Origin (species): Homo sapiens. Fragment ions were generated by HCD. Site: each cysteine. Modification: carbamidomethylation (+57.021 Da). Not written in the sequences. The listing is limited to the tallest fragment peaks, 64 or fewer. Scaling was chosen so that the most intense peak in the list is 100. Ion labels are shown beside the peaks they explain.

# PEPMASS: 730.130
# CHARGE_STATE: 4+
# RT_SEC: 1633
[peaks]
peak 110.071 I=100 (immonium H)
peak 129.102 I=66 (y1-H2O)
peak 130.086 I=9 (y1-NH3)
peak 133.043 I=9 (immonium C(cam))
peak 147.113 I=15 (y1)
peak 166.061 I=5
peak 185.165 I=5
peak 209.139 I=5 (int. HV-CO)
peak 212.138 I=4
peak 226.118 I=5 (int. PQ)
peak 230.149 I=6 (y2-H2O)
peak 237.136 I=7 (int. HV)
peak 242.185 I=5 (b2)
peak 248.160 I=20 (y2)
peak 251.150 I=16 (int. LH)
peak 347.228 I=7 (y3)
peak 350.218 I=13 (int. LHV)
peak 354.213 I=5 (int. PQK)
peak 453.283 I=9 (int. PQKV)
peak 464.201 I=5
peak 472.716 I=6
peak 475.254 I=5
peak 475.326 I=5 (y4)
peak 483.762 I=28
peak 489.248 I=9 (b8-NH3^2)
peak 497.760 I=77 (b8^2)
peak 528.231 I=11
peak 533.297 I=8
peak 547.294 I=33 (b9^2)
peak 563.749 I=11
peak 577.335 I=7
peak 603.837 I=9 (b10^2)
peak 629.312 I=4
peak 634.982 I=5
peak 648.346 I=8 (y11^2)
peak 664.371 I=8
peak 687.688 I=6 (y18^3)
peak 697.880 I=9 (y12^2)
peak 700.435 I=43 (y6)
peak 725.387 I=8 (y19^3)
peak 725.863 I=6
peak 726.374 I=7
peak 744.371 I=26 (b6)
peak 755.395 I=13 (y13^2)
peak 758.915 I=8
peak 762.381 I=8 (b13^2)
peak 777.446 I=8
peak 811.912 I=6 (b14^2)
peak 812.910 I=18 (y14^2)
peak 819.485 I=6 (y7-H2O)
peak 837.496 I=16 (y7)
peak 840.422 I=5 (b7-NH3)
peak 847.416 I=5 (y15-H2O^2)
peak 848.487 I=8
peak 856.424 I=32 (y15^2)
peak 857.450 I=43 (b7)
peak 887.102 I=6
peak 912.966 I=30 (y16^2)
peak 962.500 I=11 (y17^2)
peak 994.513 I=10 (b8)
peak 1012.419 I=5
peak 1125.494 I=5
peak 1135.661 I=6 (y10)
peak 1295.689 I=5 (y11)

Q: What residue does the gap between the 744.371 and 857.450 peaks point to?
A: The peaks are 113.079 apart, matching leucine or isoleucine (L/I) with residue mass 113.084.

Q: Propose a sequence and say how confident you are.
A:
1) KLQCVDLHVISN(deam)DVCAQVHPQKVTK [0.99]